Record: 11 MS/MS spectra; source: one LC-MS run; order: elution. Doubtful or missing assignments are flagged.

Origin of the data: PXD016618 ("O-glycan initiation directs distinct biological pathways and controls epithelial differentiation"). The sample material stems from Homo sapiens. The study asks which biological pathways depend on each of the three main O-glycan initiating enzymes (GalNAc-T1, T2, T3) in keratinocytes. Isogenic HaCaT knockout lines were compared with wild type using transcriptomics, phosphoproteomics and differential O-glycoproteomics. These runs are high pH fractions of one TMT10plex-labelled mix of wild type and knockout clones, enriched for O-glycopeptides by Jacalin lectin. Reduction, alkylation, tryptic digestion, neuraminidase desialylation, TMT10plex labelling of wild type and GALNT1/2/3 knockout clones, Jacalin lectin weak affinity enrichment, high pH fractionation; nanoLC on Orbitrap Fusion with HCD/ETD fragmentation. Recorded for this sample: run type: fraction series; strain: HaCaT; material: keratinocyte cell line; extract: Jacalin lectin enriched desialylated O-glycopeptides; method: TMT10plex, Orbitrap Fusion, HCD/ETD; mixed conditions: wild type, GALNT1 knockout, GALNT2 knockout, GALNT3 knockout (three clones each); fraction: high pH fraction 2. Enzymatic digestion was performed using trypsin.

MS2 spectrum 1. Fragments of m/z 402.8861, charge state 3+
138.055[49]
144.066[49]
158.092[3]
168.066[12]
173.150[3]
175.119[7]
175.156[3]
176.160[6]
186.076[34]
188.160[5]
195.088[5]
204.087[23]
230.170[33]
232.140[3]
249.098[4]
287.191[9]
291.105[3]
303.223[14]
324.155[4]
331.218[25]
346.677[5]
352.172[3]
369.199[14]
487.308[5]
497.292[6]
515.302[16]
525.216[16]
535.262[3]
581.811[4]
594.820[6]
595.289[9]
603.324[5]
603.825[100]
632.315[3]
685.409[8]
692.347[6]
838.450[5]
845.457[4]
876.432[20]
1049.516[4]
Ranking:
* (+229.16)-TPSPPEHGR [near certain]
Ion assignments: y1-NH3 at 158.092, y1 at 175.119, cleaved tag at 230.170, y2 at 232.140, a1 at 303.223, internal PPE at 324.155, b1 at 331.218, y6++ at 346.677, y3-NH3 at 352.172, y3 at 369.199, a3 at 487.308, b3-H2O at 497.292, b3 at 515.302, y5 at 595.289, p++ at 603.825, y6 at 692.347, b6 at 838.450, y8 at 876.432

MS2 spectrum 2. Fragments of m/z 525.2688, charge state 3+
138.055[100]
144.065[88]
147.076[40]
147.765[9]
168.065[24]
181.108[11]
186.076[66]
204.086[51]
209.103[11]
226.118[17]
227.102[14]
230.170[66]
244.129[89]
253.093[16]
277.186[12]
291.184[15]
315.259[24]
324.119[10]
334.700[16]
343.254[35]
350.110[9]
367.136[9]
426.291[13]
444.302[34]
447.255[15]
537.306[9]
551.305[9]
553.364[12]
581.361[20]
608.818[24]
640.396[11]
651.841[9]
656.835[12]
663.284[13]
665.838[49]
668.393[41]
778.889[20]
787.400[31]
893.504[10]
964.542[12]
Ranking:
* (+229.16)-ITHSPQAHDNPQ [near certain]
Ion assignments: y1 at 147.076, internal AH-CO at 181.108, internal AH at 209.103, y2-H2O at 226.118, y2-NH3 at 227.102, cleaved tag at 230.170, y2 at 244.129, internal HD at 253.093, b3++ at 291.184, a1 at 315.259, b4++ at 334.700, b1 at 343.254, internal HDN at 367.136, b2-H2O at 426.291, b2 at 444.302, b6++ at 447.255, b8++ at 551.305, a3 at 553.364, b3 at 581.361, b9++ at 608.818, a4 at 640.396, b10-H2O++ at 656.835, y6-H2O at 663.284, b10++ at 665.838, b4 at 668.393, p++ at 787.400, b6 at 893.504, b7 at 964.542

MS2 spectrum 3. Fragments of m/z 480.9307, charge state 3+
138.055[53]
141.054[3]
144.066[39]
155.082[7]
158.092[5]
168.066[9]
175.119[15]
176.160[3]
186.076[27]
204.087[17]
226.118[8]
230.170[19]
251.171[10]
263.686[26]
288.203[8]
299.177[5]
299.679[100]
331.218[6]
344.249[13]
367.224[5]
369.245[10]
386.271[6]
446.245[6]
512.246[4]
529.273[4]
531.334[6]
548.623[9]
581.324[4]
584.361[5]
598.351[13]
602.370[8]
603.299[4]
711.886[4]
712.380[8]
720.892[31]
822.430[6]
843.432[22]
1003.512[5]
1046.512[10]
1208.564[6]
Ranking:
* (+229.16)-RPN(+0.98)SVQPGAER [toss-up]
Ion assignments: y1-NH3 at 158.092, y1 at 175.119, internal PGA at 226.118, cleaved tag at 230.170, b3++ at 299.679, b1 at 386.271, y5-NH3 at 512.246, y5 at 529.273, b3-NH3 at 581.324, b3 at 598.351, p++ at 720.892, y8 at 843.432

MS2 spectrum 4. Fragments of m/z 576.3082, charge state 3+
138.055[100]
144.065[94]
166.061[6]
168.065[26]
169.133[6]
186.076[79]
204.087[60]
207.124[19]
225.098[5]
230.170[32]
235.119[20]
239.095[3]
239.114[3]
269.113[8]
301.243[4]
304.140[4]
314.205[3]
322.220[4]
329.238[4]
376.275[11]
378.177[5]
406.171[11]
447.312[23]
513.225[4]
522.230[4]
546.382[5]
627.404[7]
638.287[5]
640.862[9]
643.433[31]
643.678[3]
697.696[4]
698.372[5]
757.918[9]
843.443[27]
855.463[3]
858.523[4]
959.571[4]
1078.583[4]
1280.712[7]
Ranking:
* (+229.16)-HPS(+79.97)HTSQPVAK(+229.16) [likely]
* (+229.16)-HPSHT(+79.97)SQPVAK(+229.16) [long shot]
The fragments leave the site open.
Ion assignments, taking the likeliest candidate: cleaved tag at 230.170, y4++ at 322.220, y1 at 376.275, y2 at 447.312, y3 at 546.382, y4 at 643.433, y6 at 858.523, y7 at 959.571

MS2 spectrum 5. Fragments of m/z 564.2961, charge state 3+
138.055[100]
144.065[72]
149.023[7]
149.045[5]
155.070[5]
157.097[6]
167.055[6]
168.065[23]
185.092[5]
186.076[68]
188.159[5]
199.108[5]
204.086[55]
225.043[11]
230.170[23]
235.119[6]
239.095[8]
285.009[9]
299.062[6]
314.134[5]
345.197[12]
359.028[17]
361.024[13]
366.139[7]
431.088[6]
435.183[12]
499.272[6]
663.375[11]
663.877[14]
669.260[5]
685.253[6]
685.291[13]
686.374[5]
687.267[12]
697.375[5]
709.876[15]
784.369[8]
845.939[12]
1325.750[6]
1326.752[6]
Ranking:
* (+229.16)-DPGPTPIPHNSSSR [toss-up]
Ion assignments: cleaved tag at 230.170, b1 at 345.197, b3 at 499.272, b5 at 697.375, y7 at 784.369, p++ at 845.939

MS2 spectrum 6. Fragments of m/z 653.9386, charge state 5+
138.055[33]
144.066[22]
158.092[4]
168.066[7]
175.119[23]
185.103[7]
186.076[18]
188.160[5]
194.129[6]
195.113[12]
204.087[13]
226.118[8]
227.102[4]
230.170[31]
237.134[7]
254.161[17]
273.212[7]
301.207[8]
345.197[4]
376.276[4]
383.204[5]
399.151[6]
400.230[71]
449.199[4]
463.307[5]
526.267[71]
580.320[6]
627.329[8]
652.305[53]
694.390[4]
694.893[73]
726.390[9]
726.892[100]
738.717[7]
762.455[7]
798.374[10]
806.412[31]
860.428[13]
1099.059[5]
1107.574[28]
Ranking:
* (+229.16)-DGTQEEATK(+229.16)RQEAPVDPRPEGDPQR picked at isotope +1 [toss-up]
Ion assignments: y1-NH3 at 158.092, y1 at 175.119, cleaved tag at 230.170, b1 at 345.197, y3-NH3 at 383.204, internal PEGD at 399.151, y3 at 400.230, y9++ at 526.267, internal PRPEGD at 652.305, b16+++ at 738.717, y7 at 798.374, b16-NH3++ at 1099.059, b16++ at 1107.574

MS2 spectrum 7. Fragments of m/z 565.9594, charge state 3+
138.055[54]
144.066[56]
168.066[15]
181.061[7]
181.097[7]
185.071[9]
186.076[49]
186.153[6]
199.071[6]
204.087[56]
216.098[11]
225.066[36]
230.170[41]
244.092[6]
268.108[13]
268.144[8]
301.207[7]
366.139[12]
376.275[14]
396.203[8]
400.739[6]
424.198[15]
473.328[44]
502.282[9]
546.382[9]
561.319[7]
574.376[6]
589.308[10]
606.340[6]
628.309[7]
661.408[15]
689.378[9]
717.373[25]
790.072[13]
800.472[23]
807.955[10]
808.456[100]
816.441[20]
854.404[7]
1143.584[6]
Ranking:
* (+229.16)-AGSGSQVPT(+79.97)EPK(+229.16) [toss-up]
Ion assignments: cleaved tag at 230.170, b1 at 301.207, y1 at 376.275, y2 at 473.328, b4 at 502.282, a6 at 689.378, b6 at 717.373, b7 at 816.441

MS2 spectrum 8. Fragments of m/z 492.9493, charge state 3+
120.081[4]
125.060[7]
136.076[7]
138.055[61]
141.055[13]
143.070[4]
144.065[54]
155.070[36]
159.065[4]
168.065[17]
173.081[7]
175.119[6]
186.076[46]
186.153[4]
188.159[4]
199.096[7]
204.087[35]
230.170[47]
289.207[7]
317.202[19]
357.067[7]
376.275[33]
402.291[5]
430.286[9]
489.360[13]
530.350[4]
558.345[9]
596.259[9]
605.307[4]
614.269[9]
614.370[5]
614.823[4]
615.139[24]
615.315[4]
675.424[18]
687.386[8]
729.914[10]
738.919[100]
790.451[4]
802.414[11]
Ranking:
* (+229.16)-SIQEN(+0.98)GELK(+229.16) [near certain]
Ion assignments: cleaved tag at 230.170, a1 at 289.207, b1 at 317.202, y1 at 376.275, a2 at 402.291, b2 at 430.286, y2 at 489.360, a3 at 530.350, b3 at 558.345, y4 at 675.424, b4 at 687.386, p++ at 738.919, y5 at 790.451, b5 at 802.414

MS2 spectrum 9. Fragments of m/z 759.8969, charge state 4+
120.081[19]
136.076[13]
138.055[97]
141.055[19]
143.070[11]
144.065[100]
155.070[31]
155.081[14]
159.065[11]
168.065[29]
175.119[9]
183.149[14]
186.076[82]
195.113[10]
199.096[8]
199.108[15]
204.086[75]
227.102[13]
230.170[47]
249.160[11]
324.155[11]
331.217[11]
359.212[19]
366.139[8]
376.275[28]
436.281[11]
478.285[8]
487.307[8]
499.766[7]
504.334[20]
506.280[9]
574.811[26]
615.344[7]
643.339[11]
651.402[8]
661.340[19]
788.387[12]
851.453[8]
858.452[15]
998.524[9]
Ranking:
* LYAPTHK(+229.16)EAEFQAPPEPIQQEVER [toss-up]
Ion assignments: immonium F at 120.081, immonium Y at 136.076, y1 at 175.119, cleaved tag at 230.170, a2 at 249.160, y8++ at 499.766, y11++ at 661.340, y6 at 788.387, b13++ at 858.452, y8 at 998.524

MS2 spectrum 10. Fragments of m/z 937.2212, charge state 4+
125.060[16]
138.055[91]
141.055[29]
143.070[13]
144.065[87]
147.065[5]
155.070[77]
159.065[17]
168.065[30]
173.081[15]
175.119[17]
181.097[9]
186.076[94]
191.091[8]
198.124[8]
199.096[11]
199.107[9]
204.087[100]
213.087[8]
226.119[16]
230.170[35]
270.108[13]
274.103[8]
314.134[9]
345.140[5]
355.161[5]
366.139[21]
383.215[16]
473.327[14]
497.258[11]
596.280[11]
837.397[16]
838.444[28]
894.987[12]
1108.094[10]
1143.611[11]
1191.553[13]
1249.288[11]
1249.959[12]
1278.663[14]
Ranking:
* (+229.16)-SEEEGSLK(+229.16)LEDLPTVEAPGDPQEPQN(+0.98)NAHR [toss-up]
* (+229.16)-SEEEGSLK(+229.16)LEDLPTVEAPGDPQEPQNN(+0.98)AHR [long shot]
* (+229.16)-SEEEGSLK(+229.16)LEDLPTVEAPGDPQEPQ(+0.98)NNAHR [long shot]
The fragments leave the site open.
Ion assignments, taking the likeliest candidate: y1 at 175.119, cleaved tag at 230.170, y3 at 383.215, y4 at 497.258, y10++ at 596.280, y7 at 837.397, b11++ at 838.444, b12++ at 894.987, b16++ at 1108.094, b17++ at 1143.611, y10 at 1191.553, p+++ at 1249.288

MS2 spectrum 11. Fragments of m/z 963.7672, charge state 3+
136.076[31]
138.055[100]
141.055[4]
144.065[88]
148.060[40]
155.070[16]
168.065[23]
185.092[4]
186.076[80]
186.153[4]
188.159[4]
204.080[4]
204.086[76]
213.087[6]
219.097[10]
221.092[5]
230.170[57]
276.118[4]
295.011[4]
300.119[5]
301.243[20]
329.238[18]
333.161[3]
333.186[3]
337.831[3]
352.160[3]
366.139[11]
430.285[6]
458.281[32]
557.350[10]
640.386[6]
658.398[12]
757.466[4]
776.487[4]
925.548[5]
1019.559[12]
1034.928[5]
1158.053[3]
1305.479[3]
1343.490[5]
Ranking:
* (+229.16)-VEVTVFDPDSLDPDRC(+57.02)ESC(+57.02)YGAE [very likely]
Ion assignments: immonium Y at 136.076, y1 at 148.060, y2 at 219.097, cleaved tag at 230.170, y3 at 276.118, internal PDS at 300.119, a1 at 301.243, b1 at 329.238, a2 at 430.285, b2 at 458.281, b3 at 557.350, b4-H2O at 640.386, b4 at 658.398, b5 at 757.466, b7 at 1019.559, y11 at 1343.490